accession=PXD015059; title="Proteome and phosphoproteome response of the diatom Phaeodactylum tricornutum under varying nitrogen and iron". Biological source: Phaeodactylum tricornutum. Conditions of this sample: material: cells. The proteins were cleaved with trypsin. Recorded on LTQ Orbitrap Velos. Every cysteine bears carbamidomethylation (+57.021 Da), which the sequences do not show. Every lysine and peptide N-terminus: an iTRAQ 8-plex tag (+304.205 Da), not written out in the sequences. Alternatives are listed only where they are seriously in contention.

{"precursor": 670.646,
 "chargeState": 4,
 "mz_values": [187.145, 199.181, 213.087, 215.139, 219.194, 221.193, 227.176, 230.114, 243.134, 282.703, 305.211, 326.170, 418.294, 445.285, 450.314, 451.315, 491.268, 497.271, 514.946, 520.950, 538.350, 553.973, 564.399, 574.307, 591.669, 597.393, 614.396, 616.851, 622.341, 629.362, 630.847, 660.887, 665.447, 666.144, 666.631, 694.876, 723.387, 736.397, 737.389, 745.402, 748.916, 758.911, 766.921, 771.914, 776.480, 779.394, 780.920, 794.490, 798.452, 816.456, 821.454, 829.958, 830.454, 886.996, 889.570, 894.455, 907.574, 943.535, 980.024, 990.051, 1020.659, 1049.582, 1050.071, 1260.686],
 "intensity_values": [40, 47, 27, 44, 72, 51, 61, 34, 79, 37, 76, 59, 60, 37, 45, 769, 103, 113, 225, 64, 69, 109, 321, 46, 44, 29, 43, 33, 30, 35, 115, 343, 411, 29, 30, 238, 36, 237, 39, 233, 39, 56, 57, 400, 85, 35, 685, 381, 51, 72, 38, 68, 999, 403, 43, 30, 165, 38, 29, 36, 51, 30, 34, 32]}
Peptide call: ISGSLHM[+15.9949]TIQTAVLIETLK
Conf.: secure, 99%
Not ruled out: none in contention
Modifications: oxidation on M7
Formula: C105[13C]14H207N29[15N]2O35S
Monoisotopic mass: 2678.5502 Da
Intensity explained: 75%
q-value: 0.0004
Labelled peaks: 451.315 -> y1, 564.399 -> y2, 282.703 -> y2(2+), 665.447 -> y3, 794.490 -> y4, 907.574 -> y5, 1020.659 -> y6, 418.294 -> b1, 574.307 -> b8(2+), 1260.686 -> b9, 630.847 -> b9(2+), 694.876 -> b10(2+), 745.402 -> b11(2+), 780.920 -> b12(2+), 830.454 -> b13(2+), 886.996 -> b14(2+), 943.535 -> b15(2+), 776.480 -> y4-H2O, 889.570 -> y5-H2O, 445.285 -> y5-H2O(2+), 736.397 -> b11-H2O(2+), 771.914 -> b12-H2O(2+), 821.454 -> b13-H2O(2+), 1049.582 -> b17-H2O(2+), 1050.071 -> b17-NH3(2+), 666.144 -> prec-H2O(4+), 187.145 -> internal TI-CO, 199.181 -> internal LI-CO, 215.139 -> internal TI, 227.176 -> internal LI, 230.114 -> internal QT, 243.134 -> internal IE, 305.211 -> cleaved tag